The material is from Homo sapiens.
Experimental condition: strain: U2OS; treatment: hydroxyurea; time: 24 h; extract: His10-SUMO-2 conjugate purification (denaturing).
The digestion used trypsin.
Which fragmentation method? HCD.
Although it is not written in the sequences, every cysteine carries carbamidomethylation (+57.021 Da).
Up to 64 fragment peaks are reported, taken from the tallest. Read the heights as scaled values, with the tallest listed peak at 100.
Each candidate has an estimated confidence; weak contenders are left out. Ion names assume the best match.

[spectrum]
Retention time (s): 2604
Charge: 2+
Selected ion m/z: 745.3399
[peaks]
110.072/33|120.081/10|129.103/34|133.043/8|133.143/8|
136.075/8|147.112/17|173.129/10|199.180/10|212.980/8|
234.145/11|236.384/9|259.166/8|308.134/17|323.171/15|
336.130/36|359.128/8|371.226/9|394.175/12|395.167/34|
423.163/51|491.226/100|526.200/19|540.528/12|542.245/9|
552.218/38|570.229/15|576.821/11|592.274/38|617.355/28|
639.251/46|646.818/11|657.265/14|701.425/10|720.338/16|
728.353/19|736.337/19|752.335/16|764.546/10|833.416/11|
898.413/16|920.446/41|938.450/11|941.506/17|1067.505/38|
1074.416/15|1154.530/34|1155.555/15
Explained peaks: 147.112 is y1 | 234.145 is y2 | 394.175 is y3 | 491.226 is y4 | 592.274 is y5 | 720.338 is y6 | 833.416 is y7 | 920.446 is y8 | 1067.505 is y9 | 1154.530 is y10 | 336.130 is b3 | 423.163 is b4 | 570.229 is b5 | 657.265 is b6 | 898.413 is b8 | 129.103 is y1-H2O | 552.218 is b5-H2O | 639.251 is b6-H2O | 752.335 is b7-H2O | 308.134 is a3 | 395.167 is a4 | 736.337 is precursor-H2O 2+ | 110.072 is H immonium | 120.081 is F immonium | 133.043 is C(cam) immonium
Candidates, best first: {"[Gln->pyro-Glu]-QSHSFSLQTPCSK": "99%"}
Molecular formula: C63H96N18O22S
Theoretical neutral mass: 1488.6667 Da
Mass error: -1.0 ppm
Matched intensity: 71%
Bonds covered: 10 of 12
Organism: Homo sapiens
Stretches of unproven order: Q1-H3